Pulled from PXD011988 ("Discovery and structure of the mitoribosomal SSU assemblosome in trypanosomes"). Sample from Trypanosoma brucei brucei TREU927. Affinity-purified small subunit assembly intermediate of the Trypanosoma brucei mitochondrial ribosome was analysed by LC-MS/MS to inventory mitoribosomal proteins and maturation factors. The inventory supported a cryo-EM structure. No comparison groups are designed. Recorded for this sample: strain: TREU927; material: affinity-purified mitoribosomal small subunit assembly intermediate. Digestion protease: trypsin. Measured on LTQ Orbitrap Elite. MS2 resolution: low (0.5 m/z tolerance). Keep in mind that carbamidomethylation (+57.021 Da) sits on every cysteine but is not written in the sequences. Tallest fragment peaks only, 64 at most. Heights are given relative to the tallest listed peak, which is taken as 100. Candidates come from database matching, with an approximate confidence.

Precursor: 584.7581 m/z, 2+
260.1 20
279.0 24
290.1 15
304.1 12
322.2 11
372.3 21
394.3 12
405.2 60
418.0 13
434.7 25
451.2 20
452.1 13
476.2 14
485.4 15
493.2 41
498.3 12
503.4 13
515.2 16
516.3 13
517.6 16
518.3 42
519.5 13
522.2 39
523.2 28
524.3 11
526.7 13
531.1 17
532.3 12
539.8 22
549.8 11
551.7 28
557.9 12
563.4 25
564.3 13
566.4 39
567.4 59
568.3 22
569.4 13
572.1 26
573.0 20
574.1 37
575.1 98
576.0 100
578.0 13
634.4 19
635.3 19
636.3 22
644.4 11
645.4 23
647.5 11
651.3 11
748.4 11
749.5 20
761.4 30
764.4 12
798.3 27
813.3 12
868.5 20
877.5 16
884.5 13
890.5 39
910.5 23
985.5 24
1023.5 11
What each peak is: 576.0 -> parent-H2O(2+), 405.2 -> y3, 518.3 -> y4, 890.5 -> y7, 522.2 -> b4, 761.4 -> y6, 279.0 -> b2, 503.4 -> y8(2+), 304.1 -> y2, 764.4 -> b6, 647.5 -> y5, 651.3 -> b5
Shortlist:
1. YDENEITER (almost certain)
Modifications: none
Calculated monoisotopic mass: 1167.5044 Da
Precursor error: -2.4 ppm
Bond coverage: 7 of 8
Protein match: Cytochrome c oxidase assembly factor, putative (Tb09.211.0510, Q38EA7)
Location: 246-254
Taxon: Trypanosoma brucei
Residues whose order the peaks leave open: E8-R9